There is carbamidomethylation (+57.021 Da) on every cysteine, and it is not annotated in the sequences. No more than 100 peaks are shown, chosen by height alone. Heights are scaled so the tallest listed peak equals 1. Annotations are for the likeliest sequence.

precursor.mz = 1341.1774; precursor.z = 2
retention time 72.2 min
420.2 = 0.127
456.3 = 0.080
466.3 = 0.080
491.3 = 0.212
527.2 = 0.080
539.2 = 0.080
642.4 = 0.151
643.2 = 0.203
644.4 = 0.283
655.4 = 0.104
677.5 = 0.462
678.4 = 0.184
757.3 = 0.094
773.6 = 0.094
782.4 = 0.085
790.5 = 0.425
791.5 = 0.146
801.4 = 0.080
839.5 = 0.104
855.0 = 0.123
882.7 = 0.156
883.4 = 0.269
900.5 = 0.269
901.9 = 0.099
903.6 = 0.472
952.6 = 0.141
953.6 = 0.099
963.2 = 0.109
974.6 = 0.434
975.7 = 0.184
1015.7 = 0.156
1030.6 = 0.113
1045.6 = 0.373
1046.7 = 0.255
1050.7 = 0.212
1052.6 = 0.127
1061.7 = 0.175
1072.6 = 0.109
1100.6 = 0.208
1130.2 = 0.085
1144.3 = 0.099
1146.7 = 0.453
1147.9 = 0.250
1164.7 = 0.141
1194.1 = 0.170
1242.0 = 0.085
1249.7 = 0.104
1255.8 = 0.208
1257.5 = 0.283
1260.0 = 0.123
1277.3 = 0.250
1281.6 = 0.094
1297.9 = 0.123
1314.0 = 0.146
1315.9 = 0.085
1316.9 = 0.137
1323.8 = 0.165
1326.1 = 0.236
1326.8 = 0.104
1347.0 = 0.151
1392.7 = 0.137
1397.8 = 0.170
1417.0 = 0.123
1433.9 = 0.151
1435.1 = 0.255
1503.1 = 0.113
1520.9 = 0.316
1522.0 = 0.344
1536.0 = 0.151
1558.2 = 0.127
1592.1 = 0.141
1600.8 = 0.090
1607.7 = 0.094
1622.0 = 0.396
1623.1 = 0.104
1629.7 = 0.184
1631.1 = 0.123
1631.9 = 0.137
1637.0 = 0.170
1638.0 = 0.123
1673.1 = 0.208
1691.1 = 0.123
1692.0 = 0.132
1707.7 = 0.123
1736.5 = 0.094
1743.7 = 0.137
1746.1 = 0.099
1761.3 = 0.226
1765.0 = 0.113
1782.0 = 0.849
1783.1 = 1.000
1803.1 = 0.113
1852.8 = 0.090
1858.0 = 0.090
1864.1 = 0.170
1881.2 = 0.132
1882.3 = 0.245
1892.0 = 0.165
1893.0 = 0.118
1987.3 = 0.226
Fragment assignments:
mz,ion
420.2,y4
491.3,y5 +A
677.5,y7 +SV
790.5,y8 +L
903.6,y9 +L
974.6,y10 +A
1045.6,y11 +A
1146.7,y12 +T
1347.0,y14 +SL
1433.9,y15 +S
1520.9,y16 +S
1622.0,y17 +T
1782.0,y18 +C
801.4,b8
900.5,b9 +V
1892.0,b19
1765.0,y18-NH3
655.4,b7-NH3
883.4,b9-NH3
644.4,a7
678.4,y7 13C
791.5,y8 13C
975.7,y10 13C
1046.7,y11 13C
1147.9,y12 13C
1522.0,y16 13C
1623.1,y17 13C
1783.1,y18 13C
1893.0,b19 13C
Peptide candidates: {"VQQSSAAEVCTSSSLTAALLSVASSAR": "99%"}
Modifications: only the fixed ones; Mass error: +2.4 ppm; Intensity explained: 47%; Bonds covered: 14 of 26; Neutral mass: 2680.340 Da

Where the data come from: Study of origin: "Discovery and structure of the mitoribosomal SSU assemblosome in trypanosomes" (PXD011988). The sample derives from Trypanosoma brucei brucei TREU927. Sample details: strain: TREU927; material: affinity-purified mitoribosomal small subunit assembly intermediate. The sample was digested using trypsin. Instrument used: LTQ Orbitrap Elite. Fragment tolerance: 0.5 m/z.